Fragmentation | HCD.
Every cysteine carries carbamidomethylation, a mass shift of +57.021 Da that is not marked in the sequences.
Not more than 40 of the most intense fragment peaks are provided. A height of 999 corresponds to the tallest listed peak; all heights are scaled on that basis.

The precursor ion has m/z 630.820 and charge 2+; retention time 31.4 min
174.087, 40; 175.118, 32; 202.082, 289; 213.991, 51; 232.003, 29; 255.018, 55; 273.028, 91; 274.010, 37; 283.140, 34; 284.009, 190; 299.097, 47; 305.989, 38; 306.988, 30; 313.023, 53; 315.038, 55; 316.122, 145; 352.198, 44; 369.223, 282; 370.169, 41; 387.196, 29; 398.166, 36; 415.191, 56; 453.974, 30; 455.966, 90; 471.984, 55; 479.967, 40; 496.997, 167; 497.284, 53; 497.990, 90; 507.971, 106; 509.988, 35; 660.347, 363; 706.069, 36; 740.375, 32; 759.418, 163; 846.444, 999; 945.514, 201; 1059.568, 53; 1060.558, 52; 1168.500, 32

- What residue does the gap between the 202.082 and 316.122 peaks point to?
  Delta = 114.040; match: asparagine (N) (residue mass 114.043).

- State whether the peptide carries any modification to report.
  No, none to report.

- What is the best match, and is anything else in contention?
  NSNVSVYQPPR
Estimated confidence: 0.99

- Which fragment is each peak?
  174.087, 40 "a2"; 175.118, 32 "y1"; 202.082, 289 "b2"; 213.991, 51 "unknown"; 232.003, 29 "unknown"; 255.018, 55 "unknown"; 273.028, 91 "unknown"; 274.010, 37 "unknown"; 283.140, 34 "unknown"; 284.009, 190 "unknown"; 299.097, 47 "b3-NH3"; 305.989, 38 "unknown"; 306.988, 30 "unknown"; 313.023, 53 "unknown"; 315.038, 55 "unknown"; 316.122, 145 "b3"; 352.198, 44 "y3-NH3"; 369.223, 282 "y3"; 370.169, 41 "unknown"; 387.196, 29 "a4"; 398.166, 36 "b4-NH3"; 415.191, 56 "b4"; 453.974, 30 "unknown"; 455.966, 90 "unknown"; 471.984, 55 "unknown"; 479.967, 40 "unknown"; 496.997, 167 "unknown"; 497.284, 53 "y4"; 497.990, 90 "unknown"; 507.971, 106 "unknown"; 509.988, 35 "unknown"; 660.347, 363 "y5"; 706.069, 36 "unknown"; 740.375, 32 "unknown"; 759.418, 163 "y6"; 846.444, 999 "y7"; 945.514, 201 "y8"; 1059.568, 53 "y9"; 1060.558, 52 "unknown"; 1168.500, 32 "unknown"

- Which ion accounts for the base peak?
  The signal at m/z 846.444 is annotated y7: the last 7 residues (SVYQPPR), charge 1+.

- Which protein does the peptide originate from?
  Intercellular adhesion molecule 2 (ICAM2, P13598), residues 103 to 113.

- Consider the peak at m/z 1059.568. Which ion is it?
  The peak at m/z 1059.568 is the ion y9, which here means the last 9 residues (NVSVYQPPR), charge 1+.

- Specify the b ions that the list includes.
  b2, b3 and b4.